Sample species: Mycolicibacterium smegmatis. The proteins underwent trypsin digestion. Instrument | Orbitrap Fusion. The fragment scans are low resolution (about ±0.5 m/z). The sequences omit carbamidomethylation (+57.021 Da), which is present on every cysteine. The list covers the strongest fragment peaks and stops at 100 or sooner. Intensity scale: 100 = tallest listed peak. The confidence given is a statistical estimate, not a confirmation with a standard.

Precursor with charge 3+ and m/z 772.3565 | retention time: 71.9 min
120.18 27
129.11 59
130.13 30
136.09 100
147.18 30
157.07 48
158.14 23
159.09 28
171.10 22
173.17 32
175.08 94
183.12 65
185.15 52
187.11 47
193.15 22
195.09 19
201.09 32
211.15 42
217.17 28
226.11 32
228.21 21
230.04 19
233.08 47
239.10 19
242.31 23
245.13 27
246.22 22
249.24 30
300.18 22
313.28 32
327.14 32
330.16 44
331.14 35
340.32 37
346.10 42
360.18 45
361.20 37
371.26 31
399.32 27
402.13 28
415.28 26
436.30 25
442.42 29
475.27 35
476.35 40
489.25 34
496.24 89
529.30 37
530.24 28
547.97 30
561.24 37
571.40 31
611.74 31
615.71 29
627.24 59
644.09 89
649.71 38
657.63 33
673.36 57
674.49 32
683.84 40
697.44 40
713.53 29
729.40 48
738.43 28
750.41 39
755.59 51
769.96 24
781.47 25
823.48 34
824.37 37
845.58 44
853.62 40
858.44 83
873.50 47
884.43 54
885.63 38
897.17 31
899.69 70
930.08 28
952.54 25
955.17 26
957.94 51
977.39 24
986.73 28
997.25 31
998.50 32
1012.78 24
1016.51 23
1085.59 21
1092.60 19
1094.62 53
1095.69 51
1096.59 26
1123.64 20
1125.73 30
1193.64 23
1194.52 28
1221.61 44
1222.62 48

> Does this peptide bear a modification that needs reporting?
No, there is none to report.

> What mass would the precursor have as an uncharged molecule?
The value is 2314.048 Da, the product of (m/z − 1.00728) and 3.

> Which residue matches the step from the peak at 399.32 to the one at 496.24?
The residue matching the gap of 96.92 is proline (P), residue mass 97.05.

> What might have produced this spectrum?
FRDYFEFSEPLEQMPSHR (0.99)

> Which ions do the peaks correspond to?
imm(Y) 136.09; y1 175.08; y4 496.24; b6 858.44; y5 627.24; y7 884.43; y9 1094.62; y6 755.59; b5 or y12^2 729.40; b9 1221.61; y7 13C 885.63; y9^2 547.97; y6-17 738.43; b3-17 402.13; y3 399.32; imm(F) 120.18; b8 1092.60

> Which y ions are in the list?
y1, y3, y4, y5, y6, y7 and y9.